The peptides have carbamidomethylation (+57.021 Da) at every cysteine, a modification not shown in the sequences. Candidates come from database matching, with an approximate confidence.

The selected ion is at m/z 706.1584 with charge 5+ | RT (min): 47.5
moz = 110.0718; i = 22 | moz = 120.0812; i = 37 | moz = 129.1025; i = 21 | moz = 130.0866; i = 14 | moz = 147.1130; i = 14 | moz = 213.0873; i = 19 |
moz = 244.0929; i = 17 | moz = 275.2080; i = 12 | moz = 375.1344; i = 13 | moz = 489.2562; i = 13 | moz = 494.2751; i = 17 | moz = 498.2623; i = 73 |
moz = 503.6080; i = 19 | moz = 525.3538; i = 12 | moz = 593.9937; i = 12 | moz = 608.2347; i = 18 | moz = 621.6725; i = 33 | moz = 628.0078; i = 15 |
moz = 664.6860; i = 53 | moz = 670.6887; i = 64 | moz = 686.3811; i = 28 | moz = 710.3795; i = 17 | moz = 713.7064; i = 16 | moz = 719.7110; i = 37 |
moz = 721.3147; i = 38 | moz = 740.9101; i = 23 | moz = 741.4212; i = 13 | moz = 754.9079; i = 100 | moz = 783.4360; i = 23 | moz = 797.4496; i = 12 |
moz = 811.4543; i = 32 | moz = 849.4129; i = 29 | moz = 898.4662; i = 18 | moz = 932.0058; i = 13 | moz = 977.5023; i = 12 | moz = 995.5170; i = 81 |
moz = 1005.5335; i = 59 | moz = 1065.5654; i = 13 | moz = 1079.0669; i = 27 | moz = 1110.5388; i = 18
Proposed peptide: PGTGQSRSFRILAHLTGTEFMQDPDEEHLKK selected as M+1
Est. probability: 0.90
Not ruled out: none
Modified residues: none
Formula: C153H241N45O49S
Theoretical neutral mass: 3524.7471 Da
Explained intensity: 78%
Precursor neutral mass: 3525.756 Da (M+1 peak)
Marked peaks:
754.9079 b14(2+)
995.5170 y8
498.2623 y8(2+)
670.6887 b19(3+)
1005.5335 b19(2+)
721.3147 int(PDEEHL)
719.7110 b20(3+)
120.0812 imm. F
811.4543 b15(2+)
686.3811 b13(2+)
1079.0669 b20(2+)
783.4360 y6
110.0718 imm. H
129.1025 y1-H2O
213.0873 int(DP)
503.6080 b14(3+)
898.4662 y7
1110.5388 y9
608.2347 int(PDEEH)
244.0929 int(QD)
147.1130 y1
130.0866 y1-NH3
932.0058 b18-H2O(2+)
489.2562 y8-H2O(2+)
375.1344 int(MQD)
977.5023 y8-H2O
525.3538 y4
593.9937 b17(3+)
275.2080 y2

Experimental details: The sample was obtained from Homo sapiens. Proteins were cut into peptides with trypsin. MS2 fragmentation method: HCD.